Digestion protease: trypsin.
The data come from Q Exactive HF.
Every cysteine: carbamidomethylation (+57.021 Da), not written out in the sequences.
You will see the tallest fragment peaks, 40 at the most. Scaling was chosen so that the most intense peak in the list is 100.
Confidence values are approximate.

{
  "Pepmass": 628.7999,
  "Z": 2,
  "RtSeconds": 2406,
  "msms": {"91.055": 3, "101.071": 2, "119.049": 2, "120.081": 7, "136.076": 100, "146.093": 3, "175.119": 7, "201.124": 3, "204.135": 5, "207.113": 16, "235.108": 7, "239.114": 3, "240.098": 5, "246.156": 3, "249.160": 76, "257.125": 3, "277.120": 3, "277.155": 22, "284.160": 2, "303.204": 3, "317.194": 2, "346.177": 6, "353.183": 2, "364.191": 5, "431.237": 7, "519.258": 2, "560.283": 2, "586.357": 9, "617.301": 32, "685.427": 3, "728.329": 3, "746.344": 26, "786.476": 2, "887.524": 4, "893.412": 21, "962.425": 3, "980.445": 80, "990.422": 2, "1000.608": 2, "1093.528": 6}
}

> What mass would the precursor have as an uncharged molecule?
Multiplying (m/z − 1.00728) by 2 gives a neutral mass of 1255.585 Da.

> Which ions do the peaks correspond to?
175.119: y1, 246.156: y2, 317.194: y3, 431.237: y4, 560.283: y5, 617.301: y6, 746.344: y7, 893.412: y8, 980.445: y9, 1093.528: y10, 277.155: b2, 364.191: b3, 728.329: y7-H2O, 962.425: y9-H2O, 346.177: b3-H2O, 249.160: a2, 201.124: int LS, 207.113: int SF-CO, 235.108: int SF, 257.125: int NAA, 277.120: int FE, 120.081: immonium F, 136.076: immonium Y

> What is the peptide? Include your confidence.
YLSFEGENAAR, probability 0.99

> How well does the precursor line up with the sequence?
Theoretical m/z = 628.7989, thus error = +1.5 ppm.